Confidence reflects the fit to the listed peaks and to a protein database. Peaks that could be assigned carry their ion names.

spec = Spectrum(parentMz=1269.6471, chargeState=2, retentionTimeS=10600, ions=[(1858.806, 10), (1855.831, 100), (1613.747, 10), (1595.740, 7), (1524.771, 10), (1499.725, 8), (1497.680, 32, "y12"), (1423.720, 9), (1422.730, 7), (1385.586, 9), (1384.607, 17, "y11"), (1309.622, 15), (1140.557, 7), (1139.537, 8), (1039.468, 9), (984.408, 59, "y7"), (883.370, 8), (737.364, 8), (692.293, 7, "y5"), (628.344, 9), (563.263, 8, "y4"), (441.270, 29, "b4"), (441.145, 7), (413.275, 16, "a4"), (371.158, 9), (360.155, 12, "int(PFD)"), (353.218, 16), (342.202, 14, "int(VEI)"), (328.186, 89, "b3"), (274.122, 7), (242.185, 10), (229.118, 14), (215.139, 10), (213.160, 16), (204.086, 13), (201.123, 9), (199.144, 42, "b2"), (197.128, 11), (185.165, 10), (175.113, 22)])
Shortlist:
1. VVEILKPFDLSVVDYEEIC(+57.02)DR [0.90]
Molecular formula: C114H180N26O37S
Explained intensity: 46%
Backbone bonds with an ion: 8 of 20
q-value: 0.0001
Protein: Hexokinase (Q26609)
Protein positions: 12-32
Taxon: Schistosoma mansoni
Neutral mass: 2537.280 Da
Residues whose order the peaks leave open: L5-D9, S11-D14, Y15-E16, I18-R21

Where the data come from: The material is from Schistosoma mansoni. Conditions of this sample: material: male head; time: adult, 45 days after mouse infection; sex: male. Digestion of the proteins employed trypsin.